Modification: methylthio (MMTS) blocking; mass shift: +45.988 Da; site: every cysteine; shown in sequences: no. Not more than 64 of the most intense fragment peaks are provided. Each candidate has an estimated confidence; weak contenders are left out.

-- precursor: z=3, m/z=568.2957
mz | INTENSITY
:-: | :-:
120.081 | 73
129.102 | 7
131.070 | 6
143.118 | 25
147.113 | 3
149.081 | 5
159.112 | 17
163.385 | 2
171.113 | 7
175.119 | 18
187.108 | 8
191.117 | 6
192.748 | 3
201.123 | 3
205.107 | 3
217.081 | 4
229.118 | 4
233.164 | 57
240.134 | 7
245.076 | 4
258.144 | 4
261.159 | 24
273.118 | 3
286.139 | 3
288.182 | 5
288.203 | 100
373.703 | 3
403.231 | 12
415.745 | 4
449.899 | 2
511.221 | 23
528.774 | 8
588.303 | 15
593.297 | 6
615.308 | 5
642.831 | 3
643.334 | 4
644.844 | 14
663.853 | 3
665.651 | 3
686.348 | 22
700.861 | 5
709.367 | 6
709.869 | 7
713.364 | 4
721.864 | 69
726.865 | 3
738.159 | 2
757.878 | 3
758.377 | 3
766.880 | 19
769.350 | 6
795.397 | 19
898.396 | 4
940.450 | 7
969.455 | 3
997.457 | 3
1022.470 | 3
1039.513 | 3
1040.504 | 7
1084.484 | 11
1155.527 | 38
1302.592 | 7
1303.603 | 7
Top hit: LFASVEVGERPDDLR
Reliability: near certain
Modified residues: none | Chemical formula: C74H119N21O25 | Calculated mass: 1701.8686 Da | Explained intensity: 62% | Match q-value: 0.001 | Order not shown by the fragments: V7-R10, P11-D12
Peak annotations:
- y1, 175.119
- y2, 288.203
- y3, 403.231
- y5, 615.308
- y9++, 528.774
- y10++, 593.297
- y11++, 642.831
- y12++, 686.348
- y13++, 721.864
- y14++, 795.397
- b2, 261.159
- y8-NH3, 940.450
- y9-NH3, 1039.513
- a2, 233.164
- internal-SV-CO, 159.112
- internal-SV, 187.108
- internal-VE-CO, 201.123
- internal-VE, 229.118
- internal-ASV-H2O, 240.134
- internal-ASV, 258.144
- internal-EVG, 286.139
- Imm-F, 120.081
- y11++ isotope, 643.334

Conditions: Sample: Marchantia polymorpha. The digestion used trypsin. For these measurements the instrument was Orbitrap Exploris 480 and fragmentation was done by HCD.